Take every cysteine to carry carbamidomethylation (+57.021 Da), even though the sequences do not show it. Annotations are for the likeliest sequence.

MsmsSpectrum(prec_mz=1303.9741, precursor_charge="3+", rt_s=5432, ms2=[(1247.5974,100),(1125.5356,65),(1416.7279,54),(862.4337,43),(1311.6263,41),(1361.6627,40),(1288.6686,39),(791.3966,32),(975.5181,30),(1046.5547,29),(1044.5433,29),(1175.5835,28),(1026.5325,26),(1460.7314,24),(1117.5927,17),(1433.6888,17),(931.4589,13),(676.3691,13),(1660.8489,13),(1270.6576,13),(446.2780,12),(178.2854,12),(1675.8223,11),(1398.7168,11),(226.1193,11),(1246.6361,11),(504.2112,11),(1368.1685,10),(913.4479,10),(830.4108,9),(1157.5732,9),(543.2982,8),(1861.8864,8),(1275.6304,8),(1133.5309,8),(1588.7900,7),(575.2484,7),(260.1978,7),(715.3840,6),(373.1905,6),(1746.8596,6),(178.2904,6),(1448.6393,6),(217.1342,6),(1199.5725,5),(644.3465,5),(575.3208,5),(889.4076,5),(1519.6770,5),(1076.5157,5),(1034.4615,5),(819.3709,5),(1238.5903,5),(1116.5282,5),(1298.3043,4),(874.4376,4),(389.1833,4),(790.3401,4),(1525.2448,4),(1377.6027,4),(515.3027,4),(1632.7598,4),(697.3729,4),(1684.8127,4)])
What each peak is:
* 226.1193 = internal QP
* 260.1978 = y2
* 373.1905 = b3
* 389.1833 = internal PQY
* 446.2780 = y3
* 504.2112 = internal PQYD
* 515.3027 = a5
* 543.2982 = b5
* 575.2484 = internal PQYDA
* 575.3208 = y4
* 644.3465 = b6
* 676.3691 = y5
* 697.3729 = b7-H2O
* 715.3840 = b7
* 791.3966 = y6
* 830.4108 = b8
* 862.4337 = y7
* 913.4479 = b9-H2O
* 931.4589 = b9
* 975.5181 = y8
* 1026.5325 = b10-H2O
* 1044.5433 = b10
* 1046.5547 = y9
* 1116.5282 = y20-H2O++
* 1117.5927 = y10
* 1125.5356 = y20++
* 1157.5732 = b11-H2O
* 1175.5835 = b11
* 1238.5903 = y22-H2O++
* 1246.6361 = y11
* 1247.5974 = y22++
* 1270.6576 = b12-H2O
* 1288.6686 = b12
* 1298.3043 = precursor-NH3+++
* 1311.6263 = y23++
* 1361.6627 = y12
* 1368.1685 = y24++
* 1398.7168 = b13-H2O
* 1416.7279 = b13
* 1433.6888 = y25++
* 1460.7314 = y13
* 1588.7900 = y14
* 1660.8489 = b15
* 1675.8223 = y15
* 1746.8596 = y16
* 1861.8864 = y17
What it could be:
1) VLCGITADTIMLQPFPQYDASQVDEAALADTEWLK, probability 99%
Modifications: only the fixed ones
Explained intensity: 90%
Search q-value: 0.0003
From protein: Valine--tRNA ligase (valS, Q8XCB3)
Position in protein: 767-801
Protein's organism: Escherichia coli
Stretches of unproven order: V1-C3, G4-I5, P14-F15, P16-Y18, L34-K35

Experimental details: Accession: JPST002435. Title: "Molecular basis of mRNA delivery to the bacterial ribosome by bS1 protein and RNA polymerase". The sample was taken from Escherichia coli. Sample conditions: fraction: peptide SEC fraction 5. The protein sample was treated with trypsin for digestion. For these measurements the instrument was Orbitrap Fusion Lumos and fragmentation was done by HCD.